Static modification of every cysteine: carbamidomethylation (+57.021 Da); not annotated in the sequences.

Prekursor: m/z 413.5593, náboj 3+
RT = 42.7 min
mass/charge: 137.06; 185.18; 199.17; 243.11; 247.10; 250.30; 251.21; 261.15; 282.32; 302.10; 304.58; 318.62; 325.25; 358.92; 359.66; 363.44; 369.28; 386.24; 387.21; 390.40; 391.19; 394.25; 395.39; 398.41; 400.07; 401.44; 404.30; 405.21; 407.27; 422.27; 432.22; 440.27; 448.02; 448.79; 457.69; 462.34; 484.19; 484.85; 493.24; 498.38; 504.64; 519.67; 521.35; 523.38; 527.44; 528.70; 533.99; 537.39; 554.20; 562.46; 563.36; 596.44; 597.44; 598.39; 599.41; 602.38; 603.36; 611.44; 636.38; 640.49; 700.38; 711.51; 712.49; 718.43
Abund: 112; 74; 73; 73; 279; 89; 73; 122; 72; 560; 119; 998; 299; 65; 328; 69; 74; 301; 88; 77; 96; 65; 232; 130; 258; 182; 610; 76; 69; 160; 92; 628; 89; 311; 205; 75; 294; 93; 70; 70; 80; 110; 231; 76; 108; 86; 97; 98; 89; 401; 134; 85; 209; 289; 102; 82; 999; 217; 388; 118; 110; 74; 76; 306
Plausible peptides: {"LK[Label:13C(6)15N(2)]GDVDYDAVK[Label:13C(6)15N(2)]": "very strong"}
Modifications: a heavy SILAC label on K2 and a heavy SILAC label on K11; Chemical formula: C42[13C]12H87N9[15N]4O19; Calculated mass: 1237.6525 Da; Cleavages seen: 7 of 10; Protein match: Bifunctional protein FolD (folD, A6QFS2)
Assigned peaks: y(3) at 325.25 | y(4) at 440.27 | y(5) at 603.36 | y(5)^2+ at 302.10 | y(6) at 718.43 | y(6)^2+ at 359.66 | b(2) at 250.30 | b(4) at 422.27 | b(5) at 521.35 | b(5)^2+ at 261.15 | b(6) at 636.38 | b(6)^2+ at 318.62 | b(9)^2+ at 493.24 | b(4)-H2O at 404.30 | b(7)-H2O^2+ at 391.19 | b(8)-H2O^2+ at 448.79 | b(10)-H2O^2+ at 533.99 | a(4) at 394.25 | b(8)^2+ or y(8)-H2O^2+ at 457.69

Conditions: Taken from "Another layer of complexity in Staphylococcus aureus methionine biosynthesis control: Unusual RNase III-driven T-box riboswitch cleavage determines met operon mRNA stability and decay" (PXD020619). Species sampled: Staphylococcus aureus subsp. aureus str. Newman. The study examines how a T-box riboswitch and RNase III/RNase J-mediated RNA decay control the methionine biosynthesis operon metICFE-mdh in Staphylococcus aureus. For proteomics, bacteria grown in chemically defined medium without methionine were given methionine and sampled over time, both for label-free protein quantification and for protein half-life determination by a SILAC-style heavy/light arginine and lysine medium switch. Proteolysis: trypsin. The method of fragmentation was CID. Fragment masses are of low resolution, good to about 0.5 m/z.